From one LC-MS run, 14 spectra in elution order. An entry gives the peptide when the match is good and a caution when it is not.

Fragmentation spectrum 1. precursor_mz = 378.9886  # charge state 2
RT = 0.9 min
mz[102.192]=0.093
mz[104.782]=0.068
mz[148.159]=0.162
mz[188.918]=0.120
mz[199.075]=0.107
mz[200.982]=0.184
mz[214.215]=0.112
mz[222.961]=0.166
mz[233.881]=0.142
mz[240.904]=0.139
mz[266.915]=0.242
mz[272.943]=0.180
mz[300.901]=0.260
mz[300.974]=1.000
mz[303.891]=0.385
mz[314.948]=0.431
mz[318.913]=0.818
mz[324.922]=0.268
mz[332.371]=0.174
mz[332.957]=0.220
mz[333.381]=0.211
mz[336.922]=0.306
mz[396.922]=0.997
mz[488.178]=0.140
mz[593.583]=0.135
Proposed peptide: unknown

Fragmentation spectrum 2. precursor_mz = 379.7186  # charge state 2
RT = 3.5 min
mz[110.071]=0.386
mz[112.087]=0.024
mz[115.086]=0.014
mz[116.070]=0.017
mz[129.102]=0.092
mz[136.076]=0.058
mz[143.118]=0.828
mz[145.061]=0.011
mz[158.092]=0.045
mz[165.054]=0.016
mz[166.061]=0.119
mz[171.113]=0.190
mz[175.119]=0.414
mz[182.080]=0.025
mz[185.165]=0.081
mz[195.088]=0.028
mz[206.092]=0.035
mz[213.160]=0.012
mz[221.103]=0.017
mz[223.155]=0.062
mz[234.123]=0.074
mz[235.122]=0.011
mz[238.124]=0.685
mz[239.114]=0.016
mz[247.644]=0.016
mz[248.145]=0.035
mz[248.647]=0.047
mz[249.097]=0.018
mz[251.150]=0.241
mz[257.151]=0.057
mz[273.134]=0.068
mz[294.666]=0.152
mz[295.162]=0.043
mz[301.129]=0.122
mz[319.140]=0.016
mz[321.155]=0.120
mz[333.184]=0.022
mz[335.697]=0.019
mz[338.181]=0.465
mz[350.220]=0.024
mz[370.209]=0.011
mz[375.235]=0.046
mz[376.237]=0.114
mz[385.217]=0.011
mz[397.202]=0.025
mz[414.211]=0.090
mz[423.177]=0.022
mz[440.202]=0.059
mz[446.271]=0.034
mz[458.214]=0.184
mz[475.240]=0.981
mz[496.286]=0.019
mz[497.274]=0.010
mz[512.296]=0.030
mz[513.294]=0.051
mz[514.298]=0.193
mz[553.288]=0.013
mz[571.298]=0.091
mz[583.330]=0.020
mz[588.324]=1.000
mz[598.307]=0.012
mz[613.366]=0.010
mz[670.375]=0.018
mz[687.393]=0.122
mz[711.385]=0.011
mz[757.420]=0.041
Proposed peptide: no reliable match

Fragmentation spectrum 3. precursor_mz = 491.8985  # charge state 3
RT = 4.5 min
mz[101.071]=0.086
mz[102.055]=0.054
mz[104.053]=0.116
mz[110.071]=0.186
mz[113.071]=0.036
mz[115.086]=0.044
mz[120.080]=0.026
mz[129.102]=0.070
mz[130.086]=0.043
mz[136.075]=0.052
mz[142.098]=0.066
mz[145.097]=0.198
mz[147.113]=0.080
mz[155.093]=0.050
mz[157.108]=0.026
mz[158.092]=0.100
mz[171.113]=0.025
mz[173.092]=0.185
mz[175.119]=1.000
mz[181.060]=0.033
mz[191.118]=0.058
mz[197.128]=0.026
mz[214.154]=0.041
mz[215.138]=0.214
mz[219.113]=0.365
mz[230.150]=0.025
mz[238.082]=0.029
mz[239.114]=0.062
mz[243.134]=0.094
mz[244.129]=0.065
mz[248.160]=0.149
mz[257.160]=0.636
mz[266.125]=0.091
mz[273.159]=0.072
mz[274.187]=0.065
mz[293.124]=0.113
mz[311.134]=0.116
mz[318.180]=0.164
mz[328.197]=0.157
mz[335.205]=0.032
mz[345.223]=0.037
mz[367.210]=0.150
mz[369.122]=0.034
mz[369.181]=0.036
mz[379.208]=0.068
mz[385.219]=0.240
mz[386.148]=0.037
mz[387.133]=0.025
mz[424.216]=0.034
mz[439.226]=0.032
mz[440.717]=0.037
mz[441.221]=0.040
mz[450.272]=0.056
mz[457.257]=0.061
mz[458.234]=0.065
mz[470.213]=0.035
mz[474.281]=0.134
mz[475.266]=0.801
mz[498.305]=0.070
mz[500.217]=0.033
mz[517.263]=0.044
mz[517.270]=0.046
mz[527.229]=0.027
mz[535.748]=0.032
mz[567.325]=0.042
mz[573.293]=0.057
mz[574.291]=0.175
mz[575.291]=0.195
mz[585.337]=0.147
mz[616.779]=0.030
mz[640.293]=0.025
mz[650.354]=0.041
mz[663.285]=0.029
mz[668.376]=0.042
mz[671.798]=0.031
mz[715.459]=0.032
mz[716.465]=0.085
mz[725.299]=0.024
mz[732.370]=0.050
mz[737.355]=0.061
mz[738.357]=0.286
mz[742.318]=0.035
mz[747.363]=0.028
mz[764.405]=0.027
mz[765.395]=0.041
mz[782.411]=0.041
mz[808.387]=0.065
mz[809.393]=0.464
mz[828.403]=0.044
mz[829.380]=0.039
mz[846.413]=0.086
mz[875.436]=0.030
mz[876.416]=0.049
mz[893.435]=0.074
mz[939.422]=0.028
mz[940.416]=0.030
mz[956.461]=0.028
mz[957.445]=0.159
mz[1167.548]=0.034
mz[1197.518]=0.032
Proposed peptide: not identified

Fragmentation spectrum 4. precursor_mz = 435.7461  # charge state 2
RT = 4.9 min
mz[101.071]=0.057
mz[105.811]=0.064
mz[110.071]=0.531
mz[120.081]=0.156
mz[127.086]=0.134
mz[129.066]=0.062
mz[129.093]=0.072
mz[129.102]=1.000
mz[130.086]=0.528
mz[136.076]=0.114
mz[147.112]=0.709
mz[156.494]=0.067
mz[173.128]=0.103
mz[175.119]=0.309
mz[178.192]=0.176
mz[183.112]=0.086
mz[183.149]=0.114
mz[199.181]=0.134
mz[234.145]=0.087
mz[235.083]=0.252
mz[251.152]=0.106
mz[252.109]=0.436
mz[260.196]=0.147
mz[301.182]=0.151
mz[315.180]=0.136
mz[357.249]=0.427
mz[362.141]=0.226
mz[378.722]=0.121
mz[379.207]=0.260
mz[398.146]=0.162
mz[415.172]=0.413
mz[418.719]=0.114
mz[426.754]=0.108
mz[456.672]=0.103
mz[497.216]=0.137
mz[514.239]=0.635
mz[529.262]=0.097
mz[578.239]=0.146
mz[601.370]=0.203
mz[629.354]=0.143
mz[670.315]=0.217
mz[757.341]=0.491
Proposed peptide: NHYVPLK (high, 95%)
Chemical formula: C41H63N11O10
Monoisotopic mass: 869.4759 Da
Precursor mass error: +2.0 ppm
Matched intensity: 58%
Bond coverage: 6 of 6
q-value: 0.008
Annotation:
| m/z | ion |
|---|---|
| 129.102 | y(1)-H2O+ |
| 147.112 | y(1)+ |
| 514.239 | b(4)+ |
| 110.071 | imm(H) |
| 130.086 | y(1)-NH3+ |
| 252.109 | b(2)+ |
| 357.249 | y(3)+ |
| 415.172 | b(3)+ |
| 235.083 | b(2)-NH3+ |
| 398.146 | b(3)-NH3+ |
| 260.196 | y(2)+ |
| 497.216 | b(4)-NH3+ |
| 378.722 | y(6)++ |
| 136.076 | imm(Y) |

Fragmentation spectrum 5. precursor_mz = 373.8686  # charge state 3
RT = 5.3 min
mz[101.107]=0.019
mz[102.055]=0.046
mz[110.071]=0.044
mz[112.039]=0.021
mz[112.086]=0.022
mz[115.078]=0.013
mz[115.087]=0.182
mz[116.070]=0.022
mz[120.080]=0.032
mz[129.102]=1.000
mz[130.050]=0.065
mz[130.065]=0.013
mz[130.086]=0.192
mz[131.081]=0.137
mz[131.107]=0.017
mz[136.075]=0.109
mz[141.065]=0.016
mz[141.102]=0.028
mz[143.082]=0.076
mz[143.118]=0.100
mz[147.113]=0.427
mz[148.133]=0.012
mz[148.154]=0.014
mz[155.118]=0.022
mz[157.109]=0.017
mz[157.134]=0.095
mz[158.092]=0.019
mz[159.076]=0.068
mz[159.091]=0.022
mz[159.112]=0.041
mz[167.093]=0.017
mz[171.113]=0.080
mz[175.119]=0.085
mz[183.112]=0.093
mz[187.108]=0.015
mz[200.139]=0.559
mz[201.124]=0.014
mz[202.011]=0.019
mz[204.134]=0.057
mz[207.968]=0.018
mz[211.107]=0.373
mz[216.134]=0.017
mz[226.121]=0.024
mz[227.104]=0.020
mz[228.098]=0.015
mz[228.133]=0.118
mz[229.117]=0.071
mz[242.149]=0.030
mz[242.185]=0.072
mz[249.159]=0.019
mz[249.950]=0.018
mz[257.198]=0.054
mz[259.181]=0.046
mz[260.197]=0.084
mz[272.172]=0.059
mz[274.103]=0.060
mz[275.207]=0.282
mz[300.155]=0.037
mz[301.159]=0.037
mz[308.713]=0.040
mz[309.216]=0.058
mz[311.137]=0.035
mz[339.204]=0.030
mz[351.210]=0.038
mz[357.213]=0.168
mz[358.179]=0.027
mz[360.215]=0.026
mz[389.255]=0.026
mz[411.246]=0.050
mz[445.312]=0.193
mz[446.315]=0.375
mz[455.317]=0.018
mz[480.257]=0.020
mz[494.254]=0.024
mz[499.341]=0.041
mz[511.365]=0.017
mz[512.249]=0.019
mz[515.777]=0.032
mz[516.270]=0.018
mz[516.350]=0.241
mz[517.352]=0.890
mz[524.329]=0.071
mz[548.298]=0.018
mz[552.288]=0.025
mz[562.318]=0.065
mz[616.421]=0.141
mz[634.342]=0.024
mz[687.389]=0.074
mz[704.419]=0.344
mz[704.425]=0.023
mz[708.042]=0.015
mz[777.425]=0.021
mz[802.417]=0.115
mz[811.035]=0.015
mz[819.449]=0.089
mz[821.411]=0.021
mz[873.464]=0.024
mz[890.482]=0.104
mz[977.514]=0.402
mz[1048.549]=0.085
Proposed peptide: AASADYLRPR (high, 95%)
Chemical formula: C48H78N16O15
Monoisotopic mass: 1118.5833 Da
Precursor mass error: +0.6 ppm
Matched intensity: 22%
Bond coverage: 7 of 9
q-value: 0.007
Annotation:
| m/z | ion |
|---|---|
| 977.514 | y(8)+ |
| 704.419 | y(5)+ |
| 115.087 | a(2)+ |
| 802.417 | y(6)-NH3+ |
| 136.075 | imm(Y) |
| 890.482 | y(7)+ |
| 819.449 | y(6)+ |
| 175.119 | y(1)+ |
| 1048.549 | y(9)+ |
| 143.082 | b(2)+ |
| 687.389 | y(5)-NH3+ |
| 524.329 | y(4)-NH3+ |
| 274.103 | int. SAD |
| 272.172 | y(2)+ |
| 411.246 | y(3)-NH3+ |
| 515.777 | y(9)-H2O++ |
| 873.464 | y(7)-NH3+ |
| 112.086 | imm(R-NH3) |
| 480.257 | y(8)-H2O++ |
| 158.092 | y(1)-NH3+ |
| 516.270 | y(9)-NH3++ |
| 157.109 | y(1)-H2O+ |

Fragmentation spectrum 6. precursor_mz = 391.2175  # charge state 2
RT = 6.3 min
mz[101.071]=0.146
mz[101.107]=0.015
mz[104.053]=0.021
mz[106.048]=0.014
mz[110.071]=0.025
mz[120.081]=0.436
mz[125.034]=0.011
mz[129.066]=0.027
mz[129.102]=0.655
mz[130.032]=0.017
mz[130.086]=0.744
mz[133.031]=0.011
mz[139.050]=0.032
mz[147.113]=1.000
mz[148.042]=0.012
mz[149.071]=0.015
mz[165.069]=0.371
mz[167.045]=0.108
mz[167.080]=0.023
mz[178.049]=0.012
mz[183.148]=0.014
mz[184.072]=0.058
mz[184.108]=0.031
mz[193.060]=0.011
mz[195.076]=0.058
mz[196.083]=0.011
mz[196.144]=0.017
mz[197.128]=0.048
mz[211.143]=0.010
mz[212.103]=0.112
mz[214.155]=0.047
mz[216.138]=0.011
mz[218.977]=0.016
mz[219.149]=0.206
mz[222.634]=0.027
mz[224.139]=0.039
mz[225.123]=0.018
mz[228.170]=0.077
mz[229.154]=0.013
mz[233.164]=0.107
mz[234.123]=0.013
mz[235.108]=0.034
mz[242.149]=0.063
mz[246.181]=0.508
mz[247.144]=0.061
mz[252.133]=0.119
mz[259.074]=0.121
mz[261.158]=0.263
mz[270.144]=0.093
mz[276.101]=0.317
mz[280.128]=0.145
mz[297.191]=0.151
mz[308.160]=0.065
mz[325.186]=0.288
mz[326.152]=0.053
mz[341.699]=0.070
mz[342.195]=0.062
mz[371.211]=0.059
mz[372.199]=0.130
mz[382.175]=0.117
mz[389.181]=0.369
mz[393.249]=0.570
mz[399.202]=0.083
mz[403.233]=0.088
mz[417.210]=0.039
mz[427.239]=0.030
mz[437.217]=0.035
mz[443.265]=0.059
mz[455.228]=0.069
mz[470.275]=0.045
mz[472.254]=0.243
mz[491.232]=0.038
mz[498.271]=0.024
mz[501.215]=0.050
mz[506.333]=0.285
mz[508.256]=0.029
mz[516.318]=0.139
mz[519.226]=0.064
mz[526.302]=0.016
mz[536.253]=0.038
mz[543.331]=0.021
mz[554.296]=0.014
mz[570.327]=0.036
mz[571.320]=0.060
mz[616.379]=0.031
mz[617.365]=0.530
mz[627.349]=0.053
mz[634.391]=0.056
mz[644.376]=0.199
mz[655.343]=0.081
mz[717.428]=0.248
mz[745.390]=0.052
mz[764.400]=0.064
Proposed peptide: no reliable match

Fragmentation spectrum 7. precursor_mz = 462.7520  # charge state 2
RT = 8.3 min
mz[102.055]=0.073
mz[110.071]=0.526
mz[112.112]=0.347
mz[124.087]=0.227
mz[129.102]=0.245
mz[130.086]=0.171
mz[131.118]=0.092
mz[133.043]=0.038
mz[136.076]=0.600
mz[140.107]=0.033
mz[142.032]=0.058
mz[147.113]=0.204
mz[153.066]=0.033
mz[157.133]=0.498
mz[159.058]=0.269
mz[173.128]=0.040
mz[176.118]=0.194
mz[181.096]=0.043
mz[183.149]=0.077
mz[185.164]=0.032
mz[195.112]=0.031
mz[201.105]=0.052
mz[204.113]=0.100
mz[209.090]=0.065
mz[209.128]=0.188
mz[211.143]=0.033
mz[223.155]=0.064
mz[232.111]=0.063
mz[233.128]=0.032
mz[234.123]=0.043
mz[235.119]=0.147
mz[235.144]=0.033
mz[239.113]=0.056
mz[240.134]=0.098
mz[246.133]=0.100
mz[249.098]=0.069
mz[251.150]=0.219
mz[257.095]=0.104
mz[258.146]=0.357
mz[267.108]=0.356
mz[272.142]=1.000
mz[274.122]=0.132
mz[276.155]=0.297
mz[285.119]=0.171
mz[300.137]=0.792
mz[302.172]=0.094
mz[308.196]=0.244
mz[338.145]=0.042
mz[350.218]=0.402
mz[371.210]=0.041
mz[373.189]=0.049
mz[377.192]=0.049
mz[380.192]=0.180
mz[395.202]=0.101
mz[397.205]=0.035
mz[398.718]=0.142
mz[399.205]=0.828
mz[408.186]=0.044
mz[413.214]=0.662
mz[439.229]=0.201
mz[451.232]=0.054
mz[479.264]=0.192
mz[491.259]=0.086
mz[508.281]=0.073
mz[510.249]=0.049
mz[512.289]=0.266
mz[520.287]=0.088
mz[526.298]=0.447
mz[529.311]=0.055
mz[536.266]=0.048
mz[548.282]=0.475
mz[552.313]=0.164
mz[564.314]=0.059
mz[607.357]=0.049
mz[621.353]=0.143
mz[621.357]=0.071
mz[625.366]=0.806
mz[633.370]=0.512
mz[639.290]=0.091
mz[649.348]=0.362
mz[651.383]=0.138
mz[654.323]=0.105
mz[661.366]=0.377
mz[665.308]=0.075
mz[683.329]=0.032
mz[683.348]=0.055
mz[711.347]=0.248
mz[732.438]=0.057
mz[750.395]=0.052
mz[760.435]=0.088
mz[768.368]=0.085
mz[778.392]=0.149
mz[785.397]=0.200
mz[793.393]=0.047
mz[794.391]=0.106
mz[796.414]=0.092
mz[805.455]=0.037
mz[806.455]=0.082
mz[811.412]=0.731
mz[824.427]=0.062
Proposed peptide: no confident match

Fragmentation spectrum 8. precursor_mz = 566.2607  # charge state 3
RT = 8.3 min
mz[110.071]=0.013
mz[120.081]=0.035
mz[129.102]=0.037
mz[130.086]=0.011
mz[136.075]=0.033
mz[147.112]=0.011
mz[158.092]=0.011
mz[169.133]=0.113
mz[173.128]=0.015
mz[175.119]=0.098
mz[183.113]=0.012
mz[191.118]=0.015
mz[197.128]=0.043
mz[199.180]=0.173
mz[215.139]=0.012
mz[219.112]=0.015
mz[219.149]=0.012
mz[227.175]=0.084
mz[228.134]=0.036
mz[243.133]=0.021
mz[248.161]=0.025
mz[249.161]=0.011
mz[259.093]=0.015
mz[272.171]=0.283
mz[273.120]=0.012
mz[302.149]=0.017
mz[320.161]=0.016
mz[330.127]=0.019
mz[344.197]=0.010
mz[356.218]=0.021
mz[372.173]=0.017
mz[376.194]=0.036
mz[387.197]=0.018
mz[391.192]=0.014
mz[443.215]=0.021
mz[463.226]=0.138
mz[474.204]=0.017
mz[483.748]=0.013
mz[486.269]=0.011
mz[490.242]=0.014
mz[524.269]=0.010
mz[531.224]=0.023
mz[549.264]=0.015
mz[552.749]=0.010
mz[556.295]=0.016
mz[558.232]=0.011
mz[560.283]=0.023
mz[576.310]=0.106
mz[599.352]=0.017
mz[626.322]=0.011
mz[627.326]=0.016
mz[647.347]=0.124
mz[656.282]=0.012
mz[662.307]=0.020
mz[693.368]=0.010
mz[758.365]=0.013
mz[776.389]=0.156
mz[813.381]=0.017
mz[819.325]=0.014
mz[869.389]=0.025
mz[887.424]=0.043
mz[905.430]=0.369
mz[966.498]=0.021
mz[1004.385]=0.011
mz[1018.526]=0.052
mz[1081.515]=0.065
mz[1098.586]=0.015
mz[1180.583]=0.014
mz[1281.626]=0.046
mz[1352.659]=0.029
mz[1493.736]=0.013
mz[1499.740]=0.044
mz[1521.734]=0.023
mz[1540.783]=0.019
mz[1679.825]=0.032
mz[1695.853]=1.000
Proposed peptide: unassigned

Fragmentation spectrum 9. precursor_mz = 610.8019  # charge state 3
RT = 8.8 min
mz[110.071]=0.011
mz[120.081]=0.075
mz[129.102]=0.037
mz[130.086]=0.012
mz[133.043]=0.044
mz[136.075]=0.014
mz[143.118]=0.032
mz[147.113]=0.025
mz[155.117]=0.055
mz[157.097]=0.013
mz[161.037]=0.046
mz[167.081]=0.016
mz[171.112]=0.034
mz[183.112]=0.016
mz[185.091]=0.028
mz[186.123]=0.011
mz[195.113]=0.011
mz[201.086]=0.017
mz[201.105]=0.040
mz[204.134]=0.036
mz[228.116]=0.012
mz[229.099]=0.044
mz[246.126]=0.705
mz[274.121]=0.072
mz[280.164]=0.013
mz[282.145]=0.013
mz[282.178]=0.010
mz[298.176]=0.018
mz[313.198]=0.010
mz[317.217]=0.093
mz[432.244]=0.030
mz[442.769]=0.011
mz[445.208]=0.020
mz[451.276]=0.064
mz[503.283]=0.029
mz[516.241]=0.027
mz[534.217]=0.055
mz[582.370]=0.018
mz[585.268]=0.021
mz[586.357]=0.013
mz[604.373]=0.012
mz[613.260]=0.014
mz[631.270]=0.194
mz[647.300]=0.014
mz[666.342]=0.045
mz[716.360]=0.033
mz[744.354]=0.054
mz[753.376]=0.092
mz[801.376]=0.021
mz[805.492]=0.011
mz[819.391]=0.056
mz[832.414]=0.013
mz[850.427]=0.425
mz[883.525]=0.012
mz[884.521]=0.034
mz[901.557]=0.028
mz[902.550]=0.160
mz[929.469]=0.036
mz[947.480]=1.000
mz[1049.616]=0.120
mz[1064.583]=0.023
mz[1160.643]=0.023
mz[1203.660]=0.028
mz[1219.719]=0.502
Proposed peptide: unknown

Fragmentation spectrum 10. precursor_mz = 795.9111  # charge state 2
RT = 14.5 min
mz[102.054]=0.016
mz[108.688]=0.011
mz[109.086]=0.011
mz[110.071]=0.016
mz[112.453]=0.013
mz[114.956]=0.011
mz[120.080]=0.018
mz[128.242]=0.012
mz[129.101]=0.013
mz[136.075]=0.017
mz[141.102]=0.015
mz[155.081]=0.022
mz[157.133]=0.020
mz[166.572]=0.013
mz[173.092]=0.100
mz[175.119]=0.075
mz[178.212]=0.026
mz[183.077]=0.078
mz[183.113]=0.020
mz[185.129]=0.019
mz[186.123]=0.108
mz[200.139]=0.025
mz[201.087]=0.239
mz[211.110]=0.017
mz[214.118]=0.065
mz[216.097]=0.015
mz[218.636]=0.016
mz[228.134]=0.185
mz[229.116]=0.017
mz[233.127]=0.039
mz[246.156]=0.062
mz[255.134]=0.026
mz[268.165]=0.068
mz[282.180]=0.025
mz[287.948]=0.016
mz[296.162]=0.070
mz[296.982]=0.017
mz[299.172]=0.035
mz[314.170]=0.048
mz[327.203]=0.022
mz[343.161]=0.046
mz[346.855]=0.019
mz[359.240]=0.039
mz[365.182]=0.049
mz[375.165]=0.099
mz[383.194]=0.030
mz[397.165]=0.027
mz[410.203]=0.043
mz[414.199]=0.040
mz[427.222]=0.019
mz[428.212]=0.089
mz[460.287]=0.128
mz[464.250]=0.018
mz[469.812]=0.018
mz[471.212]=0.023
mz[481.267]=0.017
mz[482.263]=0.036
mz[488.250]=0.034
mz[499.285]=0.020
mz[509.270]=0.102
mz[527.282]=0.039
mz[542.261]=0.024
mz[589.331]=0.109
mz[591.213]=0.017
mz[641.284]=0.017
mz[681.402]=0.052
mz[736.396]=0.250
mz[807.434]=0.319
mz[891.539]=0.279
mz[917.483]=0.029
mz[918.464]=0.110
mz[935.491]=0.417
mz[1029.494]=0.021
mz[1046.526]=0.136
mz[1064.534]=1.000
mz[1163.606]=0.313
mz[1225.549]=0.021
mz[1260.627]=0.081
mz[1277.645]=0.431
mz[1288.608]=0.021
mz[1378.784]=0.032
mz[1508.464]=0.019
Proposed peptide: VQEAVDSMVKSLER (very low, 35%)
Annotation:
| m/z | ion |
|---|---|
| 1064.534 | y(9)+ |
| 1163.606 | y(10)+ |
| 228.134 | b(2)+ |
| 1046.526 | y(9)-H2O+ |
| 509.270 | b(5)-H2O+ |
| 428.212 | b(4)+ |
| 175.119 | y(1)+ |
| 410.203 | b(4)-H2O+ |
| 527.282 | b(5)+ |
| 200.139 | a(2)+ |
| 499.285 | a(5)+ |
| 211.110 | b(2)-NH3+ |
| 102.054 | imm(E) |

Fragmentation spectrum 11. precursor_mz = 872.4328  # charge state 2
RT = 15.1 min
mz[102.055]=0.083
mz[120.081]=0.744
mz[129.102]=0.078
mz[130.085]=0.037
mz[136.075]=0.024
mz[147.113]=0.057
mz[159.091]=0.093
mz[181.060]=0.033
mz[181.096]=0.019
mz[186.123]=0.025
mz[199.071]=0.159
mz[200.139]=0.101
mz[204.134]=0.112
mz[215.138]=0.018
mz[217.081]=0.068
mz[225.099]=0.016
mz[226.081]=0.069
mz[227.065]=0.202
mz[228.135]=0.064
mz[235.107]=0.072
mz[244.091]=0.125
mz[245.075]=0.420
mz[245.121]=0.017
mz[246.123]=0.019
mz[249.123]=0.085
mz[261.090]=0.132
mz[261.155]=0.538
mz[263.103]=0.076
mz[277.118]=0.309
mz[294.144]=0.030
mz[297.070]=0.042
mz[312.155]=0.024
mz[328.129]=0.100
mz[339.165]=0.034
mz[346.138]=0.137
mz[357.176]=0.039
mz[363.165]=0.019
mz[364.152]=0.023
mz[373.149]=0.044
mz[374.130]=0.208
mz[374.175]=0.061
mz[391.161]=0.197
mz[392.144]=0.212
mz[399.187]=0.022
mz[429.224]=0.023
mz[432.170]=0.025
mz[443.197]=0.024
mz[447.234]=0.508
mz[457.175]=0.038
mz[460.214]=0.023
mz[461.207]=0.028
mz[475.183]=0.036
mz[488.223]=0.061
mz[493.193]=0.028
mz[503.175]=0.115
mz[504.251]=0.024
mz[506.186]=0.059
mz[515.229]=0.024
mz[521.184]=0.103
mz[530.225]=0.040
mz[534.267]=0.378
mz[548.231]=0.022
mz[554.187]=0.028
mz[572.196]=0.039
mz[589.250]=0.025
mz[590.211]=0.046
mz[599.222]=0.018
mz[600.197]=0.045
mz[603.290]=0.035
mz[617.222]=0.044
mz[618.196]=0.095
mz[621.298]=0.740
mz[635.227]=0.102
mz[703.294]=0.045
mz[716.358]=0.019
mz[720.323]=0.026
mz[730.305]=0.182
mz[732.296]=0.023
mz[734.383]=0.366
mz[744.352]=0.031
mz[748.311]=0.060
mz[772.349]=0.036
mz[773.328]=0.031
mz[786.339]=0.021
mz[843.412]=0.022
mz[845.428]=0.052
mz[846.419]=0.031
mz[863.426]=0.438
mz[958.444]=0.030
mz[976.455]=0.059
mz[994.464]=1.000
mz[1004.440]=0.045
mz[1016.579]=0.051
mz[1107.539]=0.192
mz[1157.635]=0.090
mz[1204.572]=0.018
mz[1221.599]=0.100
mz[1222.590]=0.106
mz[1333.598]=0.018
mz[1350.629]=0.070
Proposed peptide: no confident match

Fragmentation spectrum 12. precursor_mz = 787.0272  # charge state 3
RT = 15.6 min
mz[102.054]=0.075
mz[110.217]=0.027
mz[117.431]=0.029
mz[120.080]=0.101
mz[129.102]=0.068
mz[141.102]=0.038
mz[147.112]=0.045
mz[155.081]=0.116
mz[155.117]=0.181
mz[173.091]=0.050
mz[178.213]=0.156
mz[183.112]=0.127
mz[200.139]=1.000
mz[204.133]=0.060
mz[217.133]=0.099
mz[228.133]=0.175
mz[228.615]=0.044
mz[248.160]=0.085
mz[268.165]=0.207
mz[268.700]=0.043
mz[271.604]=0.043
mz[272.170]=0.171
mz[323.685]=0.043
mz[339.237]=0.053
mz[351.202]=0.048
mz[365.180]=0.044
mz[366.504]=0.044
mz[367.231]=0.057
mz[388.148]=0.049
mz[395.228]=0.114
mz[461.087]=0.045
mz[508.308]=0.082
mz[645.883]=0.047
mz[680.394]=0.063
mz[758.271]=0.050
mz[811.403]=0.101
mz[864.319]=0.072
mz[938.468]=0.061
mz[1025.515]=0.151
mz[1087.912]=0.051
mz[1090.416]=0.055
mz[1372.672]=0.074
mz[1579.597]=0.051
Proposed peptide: no reliable match

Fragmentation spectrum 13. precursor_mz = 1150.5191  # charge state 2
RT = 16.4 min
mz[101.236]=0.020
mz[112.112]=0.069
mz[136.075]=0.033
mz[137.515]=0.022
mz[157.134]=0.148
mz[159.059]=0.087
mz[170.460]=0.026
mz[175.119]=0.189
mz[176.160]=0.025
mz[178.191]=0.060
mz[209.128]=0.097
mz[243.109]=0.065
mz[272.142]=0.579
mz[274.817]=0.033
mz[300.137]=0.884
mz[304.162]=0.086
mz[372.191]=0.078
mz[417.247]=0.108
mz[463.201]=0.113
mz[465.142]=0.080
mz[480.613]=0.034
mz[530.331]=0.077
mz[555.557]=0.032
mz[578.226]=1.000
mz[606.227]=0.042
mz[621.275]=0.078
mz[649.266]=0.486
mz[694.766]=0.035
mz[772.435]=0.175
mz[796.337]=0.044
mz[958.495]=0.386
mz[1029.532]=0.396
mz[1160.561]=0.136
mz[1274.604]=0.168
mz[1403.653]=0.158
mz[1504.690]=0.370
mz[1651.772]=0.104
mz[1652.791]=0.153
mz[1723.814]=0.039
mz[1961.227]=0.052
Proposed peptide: no peptide assigned

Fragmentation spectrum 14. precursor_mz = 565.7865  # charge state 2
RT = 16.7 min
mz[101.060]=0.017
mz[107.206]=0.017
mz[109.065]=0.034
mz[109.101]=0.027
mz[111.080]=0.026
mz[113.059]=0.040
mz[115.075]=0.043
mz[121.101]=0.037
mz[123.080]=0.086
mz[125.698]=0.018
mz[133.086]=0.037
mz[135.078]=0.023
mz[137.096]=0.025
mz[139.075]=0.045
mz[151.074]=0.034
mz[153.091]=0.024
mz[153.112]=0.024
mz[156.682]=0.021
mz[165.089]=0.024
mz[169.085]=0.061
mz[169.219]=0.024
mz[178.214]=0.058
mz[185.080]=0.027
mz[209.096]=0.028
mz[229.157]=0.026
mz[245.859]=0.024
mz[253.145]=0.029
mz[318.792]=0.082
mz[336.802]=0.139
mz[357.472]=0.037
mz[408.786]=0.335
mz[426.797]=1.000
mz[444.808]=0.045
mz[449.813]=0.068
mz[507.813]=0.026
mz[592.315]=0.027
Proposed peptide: none found

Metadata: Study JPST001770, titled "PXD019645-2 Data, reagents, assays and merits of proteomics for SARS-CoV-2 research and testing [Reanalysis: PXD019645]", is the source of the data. Digestion of the proteins employed trypsin. Data were collected on Orbitrap Fusion Lumos.